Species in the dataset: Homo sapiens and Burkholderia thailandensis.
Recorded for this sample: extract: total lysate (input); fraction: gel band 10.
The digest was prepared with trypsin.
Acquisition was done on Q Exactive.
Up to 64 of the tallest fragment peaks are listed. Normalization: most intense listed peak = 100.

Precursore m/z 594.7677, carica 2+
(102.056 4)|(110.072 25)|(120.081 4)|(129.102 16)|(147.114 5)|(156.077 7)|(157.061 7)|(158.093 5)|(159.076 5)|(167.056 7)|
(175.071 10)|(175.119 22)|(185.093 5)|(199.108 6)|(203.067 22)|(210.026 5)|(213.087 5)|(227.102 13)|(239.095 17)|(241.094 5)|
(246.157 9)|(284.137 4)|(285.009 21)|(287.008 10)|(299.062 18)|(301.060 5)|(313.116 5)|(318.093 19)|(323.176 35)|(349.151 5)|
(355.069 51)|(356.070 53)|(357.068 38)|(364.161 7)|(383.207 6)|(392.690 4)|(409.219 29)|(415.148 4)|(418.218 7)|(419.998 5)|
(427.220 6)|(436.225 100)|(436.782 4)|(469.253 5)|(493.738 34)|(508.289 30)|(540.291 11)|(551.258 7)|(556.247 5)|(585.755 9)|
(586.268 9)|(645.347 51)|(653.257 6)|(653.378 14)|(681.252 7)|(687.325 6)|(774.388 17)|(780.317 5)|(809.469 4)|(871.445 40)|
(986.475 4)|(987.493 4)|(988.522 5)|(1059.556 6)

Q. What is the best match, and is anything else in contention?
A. SDDPEHVYAR (confidence 99%)

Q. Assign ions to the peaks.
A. 436.225 y_7++, 645.347 y_5, 871.445 y_7, 323.176 y_5++, 493.738 y_8++, 508.289 y_4, 409.219 y_3, 110.072 imm. H, 203.067 b_2, 175.119 y_1, 318.093 b_3, 774.388 y_6, 227.102 int. PE, 175.071 a_2, 585.755 p-H2O++, 246.157 y_2, 551.258 y_9++, 681.252 b_6, 364.161 int. PEH, 653.257 a_6, 199.108 int. PE-CO, 427.220 y_7-H2O++, 185.093 int. DP-CO, 213.087 int. DP, 158.093 y_1-NH3, 780.317 b_7, 986.475 y_8, 415.148 b_4, 102.056 imm. E

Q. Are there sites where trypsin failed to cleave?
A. Missed cleavages: none.